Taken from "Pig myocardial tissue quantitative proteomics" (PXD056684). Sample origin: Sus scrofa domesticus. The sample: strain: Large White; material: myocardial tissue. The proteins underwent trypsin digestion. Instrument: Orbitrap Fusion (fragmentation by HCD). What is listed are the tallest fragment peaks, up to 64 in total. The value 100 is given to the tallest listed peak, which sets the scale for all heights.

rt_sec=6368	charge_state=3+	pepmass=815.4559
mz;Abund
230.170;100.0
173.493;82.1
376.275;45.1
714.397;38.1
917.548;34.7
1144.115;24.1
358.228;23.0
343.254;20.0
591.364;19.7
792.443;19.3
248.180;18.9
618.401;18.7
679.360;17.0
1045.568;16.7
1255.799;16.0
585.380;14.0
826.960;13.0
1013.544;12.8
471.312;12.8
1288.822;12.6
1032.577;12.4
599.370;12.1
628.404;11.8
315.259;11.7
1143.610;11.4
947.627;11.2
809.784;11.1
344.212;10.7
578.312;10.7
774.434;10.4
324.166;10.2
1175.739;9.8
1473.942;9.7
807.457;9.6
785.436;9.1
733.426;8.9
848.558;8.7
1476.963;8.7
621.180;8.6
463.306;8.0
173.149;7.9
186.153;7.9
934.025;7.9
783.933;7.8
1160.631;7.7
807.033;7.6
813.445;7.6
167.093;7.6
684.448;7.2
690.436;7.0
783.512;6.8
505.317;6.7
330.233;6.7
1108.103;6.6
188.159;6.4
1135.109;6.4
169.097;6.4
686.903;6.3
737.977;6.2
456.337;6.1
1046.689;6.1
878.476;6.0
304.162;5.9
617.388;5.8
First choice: (+229.16)-NSFTIPSRPGIPEEVGASK(+229.16) - 99%
Mods: a TMT 6/10/11-plex tag on the N-terminus and a TMT 6/10/11-plex tag on K19
Elemental formula: C103[13C]8H180N26[15N]2O33
Monoisotopic mass: 2443.3477 Da
Bond coverage: 10 of 18
Observed mass: 2443.346 Da
Fragment annotation:
230.170,cleaved tag
376.275,y1
591.364,y4
792.443,b5
679.360,b4
1045.568,y8
826.960,y14 2+
809.784,precursor-NH3 3+
344.212,b1
578.312,b3
774.434,b5-H2O
463.306,y2
934.025,y16 2+
813.445,b13 2+
690.436,y5